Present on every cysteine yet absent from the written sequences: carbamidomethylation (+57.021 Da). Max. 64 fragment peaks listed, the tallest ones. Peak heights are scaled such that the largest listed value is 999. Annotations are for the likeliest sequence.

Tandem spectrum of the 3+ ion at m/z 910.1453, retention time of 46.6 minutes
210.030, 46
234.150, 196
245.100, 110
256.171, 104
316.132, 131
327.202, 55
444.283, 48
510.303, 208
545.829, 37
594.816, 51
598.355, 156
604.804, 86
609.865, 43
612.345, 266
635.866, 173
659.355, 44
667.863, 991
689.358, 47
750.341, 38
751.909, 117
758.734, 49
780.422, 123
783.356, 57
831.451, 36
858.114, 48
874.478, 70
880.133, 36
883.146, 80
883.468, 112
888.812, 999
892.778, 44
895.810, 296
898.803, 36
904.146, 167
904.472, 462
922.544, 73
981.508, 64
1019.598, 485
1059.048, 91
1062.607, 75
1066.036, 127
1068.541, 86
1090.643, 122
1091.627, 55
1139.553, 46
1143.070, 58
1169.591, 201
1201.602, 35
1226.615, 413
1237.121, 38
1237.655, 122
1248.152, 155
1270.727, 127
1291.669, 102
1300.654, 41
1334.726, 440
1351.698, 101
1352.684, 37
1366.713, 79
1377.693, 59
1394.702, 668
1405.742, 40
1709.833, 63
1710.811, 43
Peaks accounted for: 444.283: y4+; 598.355: y6+; 922.544: y9+; 1019.598: y10+; 510.303: y10++; 1090.643: y11+; 545.829: y11++; 1237.655: y12+; 1334.726: y13+; 667.863: y13++; 1405.742: y14+; 751.909: y15++; 780.422: y16++; 874.478: y18++; 1059.048: y22++; 1201.602: y24++; 1237.121: y25++; 858.114: y26+++; 327.202: b3+; 612.345: b5+; 981.508: b9+; 1068.541: b10+; 1169.591: b11+; 1226.615: b12+; 1394.702: b14+; 1709.833: b17+; 1066.036: b21++; 1143.070: b23++; 1248.152: b25++; 1291.669: b26++; 1270.727: y13-CH4SO+; 635.866: y13-CH4SO++; 659.355: y13-NH3++; 604.804: b12-H2O++; 1377.693: b14-NH3+; 1366.713: a14+; 888.812: parent-CH4SO+++; 904.146: parent-H2O+++; 904.472: parent-NH3+++; 316.132: int(APM(+15.99))
Matches: {"(+43.01)-IVAERPGTNSTGPAPM(+15.99)APPRAPGPLSK": "likely, 70%", "other": "long shot, 30%"}

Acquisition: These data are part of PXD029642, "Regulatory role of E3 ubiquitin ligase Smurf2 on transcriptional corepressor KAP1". Derived from Homo sapiens. Sample details: strain: HEK293T; material: cells; genotype: FLAG-KAP1 overexpression. Enzyme: trypsin. MS instrument: Q Exactive | fragmentation: HCD.